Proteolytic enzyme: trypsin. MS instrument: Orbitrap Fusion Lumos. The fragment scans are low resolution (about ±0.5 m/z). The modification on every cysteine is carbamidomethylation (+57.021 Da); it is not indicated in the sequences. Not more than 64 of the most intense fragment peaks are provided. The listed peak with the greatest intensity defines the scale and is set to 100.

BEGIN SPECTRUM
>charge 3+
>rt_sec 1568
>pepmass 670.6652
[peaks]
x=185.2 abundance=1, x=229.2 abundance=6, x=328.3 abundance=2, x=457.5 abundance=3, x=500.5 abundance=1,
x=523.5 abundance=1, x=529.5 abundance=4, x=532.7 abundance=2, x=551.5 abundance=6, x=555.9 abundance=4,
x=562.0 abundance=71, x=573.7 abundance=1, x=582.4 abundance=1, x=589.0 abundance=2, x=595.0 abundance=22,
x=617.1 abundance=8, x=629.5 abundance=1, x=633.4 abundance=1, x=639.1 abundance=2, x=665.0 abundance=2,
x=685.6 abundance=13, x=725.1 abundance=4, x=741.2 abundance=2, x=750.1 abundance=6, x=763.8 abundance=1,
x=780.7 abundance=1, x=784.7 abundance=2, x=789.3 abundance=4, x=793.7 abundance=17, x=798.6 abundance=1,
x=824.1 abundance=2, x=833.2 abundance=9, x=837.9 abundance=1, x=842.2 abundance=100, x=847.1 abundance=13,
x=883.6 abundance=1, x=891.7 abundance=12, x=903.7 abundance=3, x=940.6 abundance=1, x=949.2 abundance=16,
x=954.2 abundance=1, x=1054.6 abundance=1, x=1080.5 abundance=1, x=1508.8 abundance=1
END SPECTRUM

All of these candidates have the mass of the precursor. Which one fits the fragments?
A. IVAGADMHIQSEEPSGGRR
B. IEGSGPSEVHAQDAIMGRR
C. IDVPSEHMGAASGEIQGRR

C; IDVPSEHMGAASGEIQGRR.

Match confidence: 99%
Annotation:
  842.2 y(16)^2+
  562.0 y(16)^3+
  595.0 y(17)^3+
  793.7 y(15)^2+
  949.2 y(18)^2+
  685.6 y(13)^2+
  891.7 y(17)^2+
  833.2 y(16)-H2O^2+ or y(16)-NH3^2+
  617.1 y(12)^2+
  750.1 y(14)^2+
  229.2 b(2)
  551.5 y(11)^2+
  529.5 y(15)^3+
  457.5 y(13)^3+
  665.0 p-H2O^3+